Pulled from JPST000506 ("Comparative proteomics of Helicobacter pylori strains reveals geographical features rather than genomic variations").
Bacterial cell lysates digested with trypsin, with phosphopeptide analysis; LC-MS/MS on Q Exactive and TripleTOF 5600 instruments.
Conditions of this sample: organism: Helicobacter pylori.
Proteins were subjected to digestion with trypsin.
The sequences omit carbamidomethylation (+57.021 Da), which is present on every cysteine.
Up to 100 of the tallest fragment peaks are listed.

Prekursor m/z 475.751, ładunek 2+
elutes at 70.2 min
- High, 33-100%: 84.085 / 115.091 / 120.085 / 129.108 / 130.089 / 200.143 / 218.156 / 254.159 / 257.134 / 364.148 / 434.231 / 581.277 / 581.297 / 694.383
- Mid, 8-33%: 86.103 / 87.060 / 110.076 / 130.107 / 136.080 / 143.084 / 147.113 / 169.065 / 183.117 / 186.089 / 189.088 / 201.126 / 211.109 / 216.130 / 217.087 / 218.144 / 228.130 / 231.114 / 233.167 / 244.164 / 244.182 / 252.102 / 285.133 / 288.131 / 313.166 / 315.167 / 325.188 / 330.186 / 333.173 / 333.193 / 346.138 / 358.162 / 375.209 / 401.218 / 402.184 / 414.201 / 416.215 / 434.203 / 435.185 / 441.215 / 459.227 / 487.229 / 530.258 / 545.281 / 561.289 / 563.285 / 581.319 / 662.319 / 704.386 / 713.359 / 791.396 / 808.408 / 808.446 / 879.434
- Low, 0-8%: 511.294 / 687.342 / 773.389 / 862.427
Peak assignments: 147.113 y1 +K | 218.156 y2 +A | 333.173 y3 +D | 434.231 y4 +T | 581.297 y5 +F | 694.383 y6 +L | 808.408 y7 +N | 879.434 y8 +A | 143.084 b2 +AA | 257.134 b3 +N | 130.089 y1-NH3 | 200.143 y2-H2O | 201.126 y2-NH3 | 315.167 y3-H2O | 416.215 y4-H2O | 563.285 y5-H2O | 791.396 y7-NH3 | 862.427 y8-NH3 | 115.091 a2 | 346.138 internal FTD-H2O | 364.148 internal FTD | 375.209 internal NLF | 435.185 internal FTDA
Plausible peptides:
* AANLFTDAK - 0.99
Monoisotopic mass: 949.4869 Da | Share of listed intensity explained: 45% | Cleavages seen: 8 of 8 | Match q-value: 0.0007 | Measured neutral mass: 949.487 Da